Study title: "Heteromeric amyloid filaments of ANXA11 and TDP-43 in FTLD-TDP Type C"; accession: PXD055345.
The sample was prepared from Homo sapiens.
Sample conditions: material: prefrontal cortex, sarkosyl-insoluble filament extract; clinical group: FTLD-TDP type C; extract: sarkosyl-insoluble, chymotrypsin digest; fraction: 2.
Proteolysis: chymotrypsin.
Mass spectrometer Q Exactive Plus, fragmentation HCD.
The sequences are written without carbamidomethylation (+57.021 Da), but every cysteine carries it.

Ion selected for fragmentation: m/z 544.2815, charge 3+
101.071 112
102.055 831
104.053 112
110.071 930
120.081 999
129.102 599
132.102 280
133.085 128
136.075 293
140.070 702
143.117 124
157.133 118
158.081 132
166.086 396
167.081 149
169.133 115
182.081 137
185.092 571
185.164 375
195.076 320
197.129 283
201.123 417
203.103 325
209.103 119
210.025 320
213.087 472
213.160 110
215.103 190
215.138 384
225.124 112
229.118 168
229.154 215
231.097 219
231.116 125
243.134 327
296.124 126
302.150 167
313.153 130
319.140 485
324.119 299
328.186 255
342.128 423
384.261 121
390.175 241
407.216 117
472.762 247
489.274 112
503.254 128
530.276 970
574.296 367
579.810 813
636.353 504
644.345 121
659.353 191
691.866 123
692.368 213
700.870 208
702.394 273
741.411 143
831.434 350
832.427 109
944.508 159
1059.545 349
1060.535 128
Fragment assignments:
182.081	y1 +Y
319.140	y2 +H
390.175	y3 +A
503.254	y4 +I
574.296	y5 +A
702.394	y6 +K
831.434	y7 +E
944.508	y8 +I
472.762	y8^2+
1059.545	y9 +D
530.276	y9^2+
579.810	y10^2+ +V
636.353	y11^2+ +L
700.870	y12^2+ +E
231.097	b2 +ET
407.216	y7-H2O^2+
691.866	y12-H2O^2+
692.368	y12-NH3^2+
213.087	b2-H2O
342.128	b3-H2O
102.055	a1
203.103	a2
185.164	int. LV-CO
201.123	int. DI-CO
209.103	int. AH
213.160	int. LV
215.103	int. VD
215.138	int. EL-CO
225.124	int. EL-H2O
229.118	int. DI
243.134	int. EL
328.186	int. LVD
384.261	int. KAIA
110.071	Imm-H
136.075	Imm-Y
Best hit: ETELVDIEKAIAHY, probability 0.99
Chemical formula: C73H115N17O25
Precursor error: -1.4 ppm
Explained intensity: 62%
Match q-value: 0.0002
Observed mass: 1629.823 Da
Order not fixed by the main ion series: E1-T2